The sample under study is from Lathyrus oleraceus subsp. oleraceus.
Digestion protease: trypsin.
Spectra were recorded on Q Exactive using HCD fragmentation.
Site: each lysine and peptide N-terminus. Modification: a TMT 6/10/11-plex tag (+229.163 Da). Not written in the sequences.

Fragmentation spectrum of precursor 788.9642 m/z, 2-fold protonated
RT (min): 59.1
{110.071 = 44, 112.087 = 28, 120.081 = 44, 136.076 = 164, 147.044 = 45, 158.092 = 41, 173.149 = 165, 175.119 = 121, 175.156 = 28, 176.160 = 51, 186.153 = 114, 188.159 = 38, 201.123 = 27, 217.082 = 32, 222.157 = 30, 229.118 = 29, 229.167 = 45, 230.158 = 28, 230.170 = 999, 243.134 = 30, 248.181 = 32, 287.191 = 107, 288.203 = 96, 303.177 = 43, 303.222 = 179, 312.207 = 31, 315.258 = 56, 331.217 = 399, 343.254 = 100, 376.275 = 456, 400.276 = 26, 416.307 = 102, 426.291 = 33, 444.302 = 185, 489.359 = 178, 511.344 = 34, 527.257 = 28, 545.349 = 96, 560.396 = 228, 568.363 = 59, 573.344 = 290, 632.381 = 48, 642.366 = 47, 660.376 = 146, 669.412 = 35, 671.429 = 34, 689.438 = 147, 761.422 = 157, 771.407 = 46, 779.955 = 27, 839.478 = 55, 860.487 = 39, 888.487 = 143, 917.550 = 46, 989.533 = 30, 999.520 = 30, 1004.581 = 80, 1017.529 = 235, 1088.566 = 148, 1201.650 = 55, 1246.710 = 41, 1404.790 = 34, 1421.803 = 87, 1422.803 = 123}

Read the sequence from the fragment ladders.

For the precursor at m/z 788.9642 in charge state 2+, the neutral mass is 1575.914 Da.

The y series is read from the C-terminus and starts from water plus a proton (19.018):
y1 376.275: +357.257 = K(+229.16)
y2 489.359: +113.084 = L/I
y3 560.396: +71.037 = A
y4 689.438: +129.042 = E
y6 917.550: +228.112 = a gap that fits D + L/I, or E + V, or M + P (order open)
y7 1004.581: +87.031 = S
y9 1246.710: +242.129 = a gap that fits E + L/I (order open)
Intact peptide (MH+) less the final y ion: 330.21 = T with the terminal +229.16

Here is the b series, read from the N-terminus and starting from a proton (1.007):
b1 331.217: +330.210 = T with the terminal +229.16
b2 444.302: +113.085 = L/I
b3 573.344: +129.042 = E
b4 660.376: +87.032 = S
b6 888.487: +228.111 = a gap that fits D + L/I, or E + V, or M + P (order open)
b7 1017.529: +129.042 = E
b8 1088.566: +71.037 = A
b9 1201.650: +113.084 = L/I
Beyond the last b ion, up to the whole peptide (MH+, less water): 357.26 = K(+229.16)

These singly charged ions give only part of the sequence: TLES[228.111]EALK. Read L as L or I.

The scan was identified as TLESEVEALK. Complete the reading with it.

- EV: calculated 228.111, observed 228.111
Calculated mass 1575.913 Da; observed 1575.914 Da.

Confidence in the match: very strong, 99%
Explained peaks: EV-CO internal (201.123), ES internal (217.082), EV internal (229.118), tag ion (230.170), LE internal (243.134), a1+ (303.222), b1+ (331.217), y1+ (376.275), a2+ (416.307), b2-H2O+ (426.291), b2+ (444.302), y2+ (489.359), a3+ (545.349), y3+ (560.396), b3+ (573.344), a4+ (632.381), b4-H2O+ (642.366), b4+ (660.376), y4-H2O+ (671.429), y4+ (689.438), b5-H2O+ (771.407), p-H2O++ (779.955), a6+ (860.487), b6+ (888.487), y6+ (917.550), a7+ (989.533), b7-H2O+ (999.520), y7+ (1004.581), b7+ (1017.529), b8+ (1088.566), b9+ (1201.650), y9+ (1246.710)